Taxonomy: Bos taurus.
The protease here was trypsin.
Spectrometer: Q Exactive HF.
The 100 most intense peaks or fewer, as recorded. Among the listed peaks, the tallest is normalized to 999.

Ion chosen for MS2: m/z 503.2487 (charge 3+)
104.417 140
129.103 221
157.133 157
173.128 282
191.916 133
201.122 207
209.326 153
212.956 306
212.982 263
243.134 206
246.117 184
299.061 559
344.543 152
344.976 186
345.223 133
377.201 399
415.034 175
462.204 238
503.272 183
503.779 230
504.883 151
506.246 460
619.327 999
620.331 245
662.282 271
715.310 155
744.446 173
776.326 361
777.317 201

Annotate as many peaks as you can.
377.201 = y3 +TEK | 506.246 = y4 +E | 619.327 = y5 +L | 462.204 = b4 | 662.282 = b6 +AE | 776.326 = b7 +N | 129.103 = y1-18 | 620.331 = y5 M+1

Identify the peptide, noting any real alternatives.
M(ox)KGEAENILETEK - near certain, 99%

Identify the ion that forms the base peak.
The ion observed at m/z 619.327 is y5. It represents the last 5 residues (LETEK), charge 1+.

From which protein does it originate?
Plasminogen receptor with a C-terminal lysine (PLGRKT, F6Q722), residues 121 to 133.

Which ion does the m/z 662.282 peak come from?
The identity of the m/z 662.282 peak is b6: the first 6 residues (MKGEAE), charge 1+.